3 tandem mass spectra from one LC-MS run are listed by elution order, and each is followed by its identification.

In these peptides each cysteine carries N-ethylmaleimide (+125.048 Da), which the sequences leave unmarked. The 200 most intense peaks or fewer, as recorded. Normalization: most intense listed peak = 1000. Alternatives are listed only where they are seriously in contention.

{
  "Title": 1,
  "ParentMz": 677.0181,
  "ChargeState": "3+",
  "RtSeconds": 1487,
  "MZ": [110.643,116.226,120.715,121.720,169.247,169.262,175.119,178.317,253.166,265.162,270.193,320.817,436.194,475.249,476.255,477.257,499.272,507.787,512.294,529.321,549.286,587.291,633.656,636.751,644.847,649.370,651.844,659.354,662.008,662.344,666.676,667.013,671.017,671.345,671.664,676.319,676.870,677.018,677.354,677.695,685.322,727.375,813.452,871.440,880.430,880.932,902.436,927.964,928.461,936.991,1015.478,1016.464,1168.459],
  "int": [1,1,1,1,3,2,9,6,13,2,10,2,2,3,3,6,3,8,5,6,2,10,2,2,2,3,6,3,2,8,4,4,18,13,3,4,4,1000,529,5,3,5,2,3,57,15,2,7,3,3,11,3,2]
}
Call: LRPGSSESSNPSSTLPTRR (very likely, 90%)
Formula: C82H141N29O31 | Cleavages seen: 5 of 18
Peaks accounted for:
ion	m/z
y1	175.12
b2-NH3	253.17
y4^2+	265.16
b2	270.19
y9-NH3^2+	499.27
y9^2+	507.79
y4-NH3	512.29
y4	529.32
y17^3+	587.29
y12^2+	651.84
parent-H2O^3+	671.02
parent-H2O^3+ isotope	671.35
parent^3+	677.02
parent^3+ isotope	677.35
b14-H2O^2+	685.32
b7	727.38
y7-NH3	813.45
y17-H2O^2+	871.44
y17^2+	880.43
y17^2+ isotope	880.93
b18^2+	927.96
b18^2+ isotope	928.46
b10	1015.48

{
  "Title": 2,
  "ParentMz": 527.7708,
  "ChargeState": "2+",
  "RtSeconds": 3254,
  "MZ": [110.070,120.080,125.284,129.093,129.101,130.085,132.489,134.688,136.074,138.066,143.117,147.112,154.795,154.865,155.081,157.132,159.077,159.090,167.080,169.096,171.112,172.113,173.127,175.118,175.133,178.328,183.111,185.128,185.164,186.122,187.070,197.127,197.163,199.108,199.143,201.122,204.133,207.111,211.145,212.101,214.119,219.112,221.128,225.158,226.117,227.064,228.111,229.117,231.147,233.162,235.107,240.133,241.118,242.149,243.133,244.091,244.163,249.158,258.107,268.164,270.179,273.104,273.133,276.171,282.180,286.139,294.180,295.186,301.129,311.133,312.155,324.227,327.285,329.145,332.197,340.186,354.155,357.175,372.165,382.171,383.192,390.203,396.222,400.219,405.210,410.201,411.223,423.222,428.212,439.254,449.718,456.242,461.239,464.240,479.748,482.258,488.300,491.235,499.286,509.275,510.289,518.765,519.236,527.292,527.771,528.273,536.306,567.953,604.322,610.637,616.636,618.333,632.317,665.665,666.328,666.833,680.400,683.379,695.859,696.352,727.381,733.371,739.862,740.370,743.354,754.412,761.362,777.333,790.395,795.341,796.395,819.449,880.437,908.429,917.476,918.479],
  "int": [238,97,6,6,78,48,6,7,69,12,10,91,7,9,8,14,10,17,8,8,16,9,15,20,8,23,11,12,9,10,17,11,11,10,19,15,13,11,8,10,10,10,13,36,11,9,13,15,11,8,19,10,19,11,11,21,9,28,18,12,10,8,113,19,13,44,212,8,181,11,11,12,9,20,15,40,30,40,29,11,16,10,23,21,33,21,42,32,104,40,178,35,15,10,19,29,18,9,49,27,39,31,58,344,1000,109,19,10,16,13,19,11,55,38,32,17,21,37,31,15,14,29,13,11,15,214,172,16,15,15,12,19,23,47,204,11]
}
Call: HYAFIEFK (near certain, 99%)
Formula: C53H71N11O12 | Cleavages seen: 7 of 7
Peaks accounted for:
ion	m/z
immonium H	110.07
immonium F	120.08
y1-H2O	129.10
y1-NH3	130.09
immonium Y	136.07
y1	147.11
int(YA-CO)	207.11
int(AF)	219.11
int(YA)	235.11
int(IE)	243.13
a2	273.13
y2-H2O	276.17
y2	294.18
y2 isotope	295.19
b2	301.13
int(AFI)	332.20
b3-H2O	354.16
b3	372.17
int(FIE)	390.20
y3-H2O	405.21
y3	423.22
int(AFIE)	461.24
a4	491.24
parent-H2O^2+	518.77
b4	519.24
parent^2+	527.77
parent^2+ isotope	528.27
y4	536.31
a5	604.32
b5	632.32
y5	683.38
b6-H2O	743.35
y6	754.41
b6	761.36
a7	880.44
b7	908.43
y7	917.48
y7 isotope	918.48

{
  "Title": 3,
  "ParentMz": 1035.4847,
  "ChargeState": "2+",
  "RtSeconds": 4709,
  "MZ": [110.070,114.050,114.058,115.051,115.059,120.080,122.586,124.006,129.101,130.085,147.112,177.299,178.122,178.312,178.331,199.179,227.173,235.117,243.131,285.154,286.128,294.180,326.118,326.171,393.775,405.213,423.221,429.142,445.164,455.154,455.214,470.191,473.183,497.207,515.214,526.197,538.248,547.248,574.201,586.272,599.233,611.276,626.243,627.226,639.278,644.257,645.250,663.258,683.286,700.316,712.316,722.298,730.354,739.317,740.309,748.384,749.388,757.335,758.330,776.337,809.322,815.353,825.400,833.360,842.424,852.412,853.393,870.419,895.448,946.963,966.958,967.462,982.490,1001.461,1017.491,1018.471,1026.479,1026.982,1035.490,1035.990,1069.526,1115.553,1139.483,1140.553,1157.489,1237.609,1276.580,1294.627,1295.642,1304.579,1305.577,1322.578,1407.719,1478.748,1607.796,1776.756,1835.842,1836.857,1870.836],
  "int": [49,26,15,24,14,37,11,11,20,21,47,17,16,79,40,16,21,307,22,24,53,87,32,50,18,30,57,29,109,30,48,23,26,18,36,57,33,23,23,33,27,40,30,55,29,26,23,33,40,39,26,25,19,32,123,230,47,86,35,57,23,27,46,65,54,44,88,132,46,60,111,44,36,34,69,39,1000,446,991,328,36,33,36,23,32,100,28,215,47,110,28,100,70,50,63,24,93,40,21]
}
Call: HPCEALGPASSFPLDEFK (near certain, 99%)
Formula: C94H136N22O29S | Cleavages seen: 16 of 17 | From protein: BY PROTMAP: gi|472582181|gb|EMS19877.1| elongation factor 1-gamma [Rhodosporidium toruloides NP11] gi|647399716|emb|CDR44662.1| RHTO0S09e07470g1_1 [Rhodosporidium toruloides] (FGENESH: predicted gene_11.39, A0A0K3CLU9) | Position in protein: 257-274
Peaks accounted for:
ion	m/z
immonium H	110.07
immonium F	120.08
y1-H2O	129.10
y1-NH3	130.09
y1	147.11
b2	235.12
y2	294.18
int(PC)	326.12
int(PLD)	326.17
y3-H2O	405.21
y3	423.22
int(CEA)	429.14
b3-H2O	445.16
int(PLDE)	455.21
int(PCEA)	526.20
y4	538.25
b4-H2O	574.20
int(PCEAL)	639.28
b5-H2O	645.25
b5	663.26
y6	748.38
y6 isotope	749.39
b6	776.34
b7-H2O	815.35
b7	833.36
y7	895.45
y17^2+	966.96
y17^2+ isotope	967.46
y8	982.49
b9	1001.46
parent-H2O^2+	1026.48
parent-H2O^2+ isotope	1026.98
y9	1069.53
y10	1140.55
b11-H2O	1157.49
y11	1237.61
y12	1294.63
y12 isotope	1295.64
b12-H2O	1304.58
b12-H2O isotope	1305.58
b12	1322.58
y13	1407.72
y14	1478.75
y15	1607.80
b16	1776.76
y16	1835.84
y16 isotope	1836.86

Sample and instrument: Species in the dataset: Yarrowia lipolytica and Rhodotorula toruloides. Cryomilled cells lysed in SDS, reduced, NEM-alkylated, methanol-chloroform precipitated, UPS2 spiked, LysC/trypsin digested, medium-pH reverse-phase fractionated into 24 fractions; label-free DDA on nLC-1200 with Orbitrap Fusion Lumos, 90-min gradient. Conditions of this sample: strain: IFO0880; material: cells; method: label-free data-dependent acquisition, Orbitrap Fusion Lumos. Proteins were digested with trypsin. Fragmented by HCD.